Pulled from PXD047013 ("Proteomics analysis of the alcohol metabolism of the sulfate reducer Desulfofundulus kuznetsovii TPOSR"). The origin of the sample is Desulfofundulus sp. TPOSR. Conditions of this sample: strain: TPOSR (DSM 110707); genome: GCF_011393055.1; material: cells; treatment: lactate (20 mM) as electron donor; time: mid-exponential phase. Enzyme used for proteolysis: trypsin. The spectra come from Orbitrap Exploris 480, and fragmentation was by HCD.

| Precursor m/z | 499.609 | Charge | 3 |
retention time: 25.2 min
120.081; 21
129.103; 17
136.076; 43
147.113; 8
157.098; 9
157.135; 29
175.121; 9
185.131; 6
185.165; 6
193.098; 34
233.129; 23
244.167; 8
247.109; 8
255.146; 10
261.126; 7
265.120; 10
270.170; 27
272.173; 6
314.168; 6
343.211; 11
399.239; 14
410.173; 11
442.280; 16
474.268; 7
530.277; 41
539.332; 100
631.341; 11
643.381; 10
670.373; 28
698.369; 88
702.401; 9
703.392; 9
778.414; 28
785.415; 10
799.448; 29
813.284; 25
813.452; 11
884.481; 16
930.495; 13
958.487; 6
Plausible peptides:
* RLEMPAPYPVAPR (99%)
Modified residues: none
Chemical formula: C68H109N19O17S
Matched intensity: 62%
Residues whose order the peaks leave open: R1-E3
Fragment assignments:
y(5) 539.332
b(6) 698.369
Y immonium 136.076
b(4) 530.277
y(7) 799.448
a(6) 670.373
y(5)^2+ 270.170
int PY-CO 233.129
y(4) 442.280
b(3) 399.239
a(8) 930.495
y(3) 343.211
y(2)-NH3 255.146
y(1) 175.121
y(6) 702.401
int PY 261.126
b(8) 958.487
b(5)^2+ 314.168
y(2) 272.173